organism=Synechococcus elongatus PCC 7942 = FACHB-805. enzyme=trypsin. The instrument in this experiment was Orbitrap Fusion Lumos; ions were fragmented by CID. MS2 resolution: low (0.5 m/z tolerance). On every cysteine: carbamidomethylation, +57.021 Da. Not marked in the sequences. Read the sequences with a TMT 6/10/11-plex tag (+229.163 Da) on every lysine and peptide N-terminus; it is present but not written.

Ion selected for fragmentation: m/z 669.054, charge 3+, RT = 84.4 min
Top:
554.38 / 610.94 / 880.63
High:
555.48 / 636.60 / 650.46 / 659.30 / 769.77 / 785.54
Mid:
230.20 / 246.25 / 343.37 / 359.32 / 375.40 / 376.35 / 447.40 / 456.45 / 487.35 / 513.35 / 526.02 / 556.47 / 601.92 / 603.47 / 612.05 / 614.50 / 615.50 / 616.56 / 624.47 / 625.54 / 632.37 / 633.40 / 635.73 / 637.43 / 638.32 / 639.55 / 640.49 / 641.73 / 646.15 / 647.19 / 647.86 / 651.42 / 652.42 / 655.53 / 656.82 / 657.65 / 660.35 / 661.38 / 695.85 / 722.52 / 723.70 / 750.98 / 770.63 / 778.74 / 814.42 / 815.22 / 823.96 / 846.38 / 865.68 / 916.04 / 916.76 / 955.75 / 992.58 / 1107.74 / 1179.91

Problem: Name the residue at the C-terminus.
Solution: Arginine (R)

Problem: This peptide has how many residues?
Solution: It has 17 residues.

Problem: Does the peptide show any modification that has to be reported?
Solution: Yes, the peptide bears oxidation on M1.

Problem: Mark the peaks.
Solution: 246.25 -> y2 | 359.32 -> y3 | 487.35 -> y4 | 615.50 -> y5 | 785.54 -> y7 | 955.75 -> y9 | 639.55 -> b3 | 865.68 -> b5 | 526.02 -> b8++ | 1107.74 -> b9 | 554.38 -> b9++ | 610.94 -> b10++ | 823.96 -> b14++ | 880.63 -> b15++ | 916.04 -> b16++ | 655.53 -> y6-NH3 | 601.92 -> b10-H2O++ | 750.98 -> b13-H2O++ | 616.56 -> y5 iso1

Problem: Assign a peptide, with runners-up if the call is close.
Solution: M[+15.9949]YVLIGGAGLIGQQLAR
Chance of being right: 99%